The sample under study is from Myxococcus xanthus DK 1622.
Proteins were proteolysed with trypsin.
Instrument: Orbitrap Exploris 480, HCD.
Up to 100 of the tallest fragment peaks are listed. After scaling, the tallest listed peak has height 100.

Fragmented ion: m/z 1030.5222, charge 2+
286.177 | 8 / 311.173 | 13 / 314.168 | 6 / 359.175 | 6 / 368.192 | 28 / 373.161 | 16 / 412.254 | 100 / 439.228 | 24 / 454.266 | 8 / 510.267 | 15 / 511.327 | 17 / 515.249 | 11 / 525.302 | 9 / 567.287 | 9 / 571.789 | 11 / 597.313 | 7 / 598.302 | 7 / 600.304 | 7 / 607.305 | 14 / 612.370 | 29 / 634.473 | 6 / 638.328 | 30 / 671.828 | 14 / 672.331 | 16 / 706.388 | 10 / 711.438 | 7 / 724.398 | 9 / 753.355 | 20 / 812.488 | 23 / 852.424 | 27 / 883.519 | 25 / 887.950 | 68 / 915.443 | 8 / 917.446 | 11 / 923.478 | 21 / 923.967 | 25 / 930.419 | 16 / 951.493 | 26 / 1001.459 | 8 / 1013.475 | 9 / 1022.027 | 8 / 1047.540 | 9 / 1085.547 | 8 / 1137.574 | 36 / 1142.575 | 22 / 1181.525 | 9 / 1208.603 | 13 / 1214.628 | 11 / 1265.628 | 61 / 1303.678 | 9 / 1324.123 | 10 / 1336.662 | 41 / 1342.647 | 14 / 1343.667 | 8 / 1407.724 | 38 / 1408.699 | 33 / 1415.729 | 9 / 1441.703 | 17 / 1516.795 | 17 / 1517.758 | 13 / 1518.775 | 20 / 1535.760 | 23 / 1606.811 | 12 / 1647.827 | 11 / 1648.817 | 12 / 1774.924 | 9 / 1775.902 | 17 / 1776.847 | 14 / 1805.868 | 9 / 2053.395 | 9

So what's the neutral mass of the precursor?
By the relation M = (m/z − 1.00728) × 2, M is 2059.030 Da.

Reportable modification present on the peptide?
No, there is none to report.

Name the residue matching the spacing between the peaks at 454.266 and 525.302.
The gap comes to 71.036. The residue that fits is alanine (A), residue mass 71.037.

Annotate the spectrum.
- b3, 286.177
- internal APAA, 311.173
- internal PAAQ, 368.192
- internal PAAQA, 439.228
- b5, 454.266
- internal PAAQAA, 510.267
- b6, 525.302
- y5, 567.287
- y6, 638.328
- b8-H2O, 706.388
- b8, 724.398
- y7, 753.355
- y8, 852.424
- y18 2+, 887.950
- y9, 951.493
- prec-NH3 2+, 1022.027
- y10, 1137.574
- y11, 1208.603
- y12, 1265.628
- y13, 1336.662
- y14, 1407.724
- y15-H2O, 1517.758
- y15, 1535.760
- y16, 1606.811

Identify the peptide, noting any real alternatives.
TLAPAAQAAGAWVVDASSAFR - 90%